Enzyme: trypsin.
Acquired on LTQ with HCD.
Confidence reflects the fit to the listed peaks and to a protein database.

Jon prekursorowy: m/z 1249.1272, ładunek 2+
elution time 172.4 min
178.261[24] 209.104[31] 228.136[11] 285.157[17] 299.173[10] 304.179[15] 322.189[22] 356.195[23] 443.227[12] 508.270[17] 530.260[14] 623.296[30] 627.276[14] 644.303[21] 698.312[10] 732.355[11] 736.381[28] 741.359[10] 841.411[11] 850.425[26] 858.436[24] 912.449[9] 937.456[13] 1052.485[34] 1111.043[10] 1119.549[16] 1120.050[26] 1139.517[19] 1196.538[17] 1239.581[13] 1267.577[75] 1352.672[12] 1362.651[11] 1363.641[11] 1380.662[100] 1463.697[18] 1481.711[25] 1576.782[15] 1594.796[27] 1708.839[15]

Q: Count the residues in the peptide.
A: It contains 25 residues.

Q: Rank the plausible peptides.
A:
  HALWDLNSDSGAITLNSSAGNLAIG [99%]

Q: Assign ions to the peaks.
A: 209.104 [b_2+]; 228.136 [LN internal]; 285.157 [GNL internal]; 299.173 [NLA internal]; 304.179 [b_3-H2O+]; 322.189 [b_3+]; 356.195 [AGNL internal]; 508.270 [b_4+]; 623.296 [b_5+]; 732.355 [b_14-H2O++]; 736.381 [b_6+]; 741.359 [b_14++]; 850.425 [b_7+]; 937.456 [b_8+]; 1052.485 [b_9+]; 1111.043 [b_22-NH3++]; 1119.549 [b_22++]; 1120.050 [b_22++ isotope]; 1139.517 [b_10+]; 1196.538 [b_11+]; 1239.581 [a_12+]; 1267.577 [b_12+]; 1352.672 [a_13+]; 1362.651 [b_13-H2O+]; 1363.641 [b_13-NH3+]; 1380.662 [b_13+]; 1463.697 [b_14-H2O+]; 1481.711 [b_14+]; 1576.782 [b_15-H2O+]; 1594.796 [b_15+]; 1708.839 [b_16+]